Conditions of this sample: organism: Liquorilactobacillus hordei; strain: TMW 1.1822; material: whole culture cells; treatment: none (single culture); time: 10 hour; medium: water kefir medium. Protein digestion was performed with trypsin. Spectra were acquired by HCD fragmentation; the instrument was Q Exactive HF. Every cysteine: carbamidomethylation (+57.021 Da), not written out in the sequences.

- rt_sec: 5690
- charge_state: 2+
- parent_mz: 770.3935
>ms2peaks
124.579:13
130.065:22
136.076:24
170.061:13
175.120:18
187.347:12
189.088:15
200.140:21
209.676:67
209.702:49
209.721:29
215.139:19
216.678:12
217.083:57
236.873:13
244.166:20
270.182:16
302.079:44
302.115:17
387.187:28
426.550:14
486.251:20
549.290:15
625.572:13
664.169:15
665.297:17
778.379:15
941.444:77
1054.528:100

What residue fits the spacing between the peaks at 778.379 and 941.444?
The match is tyrosine (Y): gap 163.065, residue mass 163.063.

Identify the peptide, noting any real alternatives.
1. SELGVIYLNDFNR (very high)

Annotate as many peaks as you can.
136.076 is imm Y; 175.120 is y1; 189.088 is a2; 217.083 is b2; 270.182 is internal-LGV; 387.187 is b4; 486.251 is b5; 665.297 is y5; 778.379 is y6; 941.444 is y7; 1054.528 is y8

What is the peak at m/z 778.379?
For m/z 778.379, the assignment is y6: the last 6 residues (LNDFNR), charge 1+.

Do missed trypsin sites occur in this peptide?
The peptide contains none.

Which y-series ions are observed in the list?
y1, y5, y6, y7 and y8.

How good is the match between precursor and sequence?
Calculated m/z 770.3937 implies an error of -0.3 ppm.